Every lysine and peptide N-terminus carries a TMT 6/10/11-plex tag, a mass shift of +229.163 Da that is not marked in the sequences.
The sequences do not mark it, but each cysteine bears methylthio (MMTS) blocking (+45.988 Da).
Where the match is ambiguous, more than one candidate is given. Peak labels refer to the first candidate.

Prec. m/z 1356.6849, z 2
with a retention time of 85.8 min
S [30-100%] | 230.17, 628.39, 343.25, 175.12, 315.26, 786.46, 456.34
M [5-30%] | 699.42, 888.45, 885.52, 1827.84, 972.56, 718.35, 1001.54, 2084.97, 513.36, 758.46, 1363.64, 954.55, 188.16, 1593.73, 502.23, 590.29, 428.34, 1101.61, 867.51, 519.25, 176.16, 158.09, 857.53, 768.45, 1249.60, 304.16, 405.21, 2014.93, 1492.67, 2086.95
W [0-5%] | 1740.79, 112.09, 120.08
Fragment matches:
tag ion 230.17
b4 628.39
b1 343.25
y1 175.12
a1 315.26
b6 786.46
b2 456.34
b5 699.42
y8 888.45
b7 885.52
y16 1827.84
b8 972.56
y6 718.35
y9 1001.54
y19 2084.97
b3 513.36
a6 758.46
y12 1363.64
b8-H2O 954.55
y14 1593.73
y4-NH3 502.23
y5 590.29
a2 428.34
b9-H2O 1101.61
b7-H2O 867.51
y4 519.25
y1-NH3 158.09
a7 857.53
b6-H2O 768.45
y11 1249.60
y2 304.16
y3 405.21
y15 1740.79
imm R-NH3 112.09
imm F 120.08
ID: LLGDASVSFTENCVLGIQANTER
Estimated probability: 99%
Mods: only the fixed ones
Elemental formula: C112[13C]4H191N30[15N]O39S2
Mass error: +3.4 ppm
Matched intensity: 96%
Precursor neutral mass: 2711.355 Da
Order not fixed by the main ion series: T10-E11, C13-V14, G16-I17

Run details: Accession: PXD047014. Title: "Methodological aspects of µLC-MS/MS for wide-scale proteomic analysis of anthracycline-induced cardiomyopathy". The sample comes from Oryctolagus cuniculus. Peptides were generated by digestion with trypsin. Setup: Q Exactive, HCD.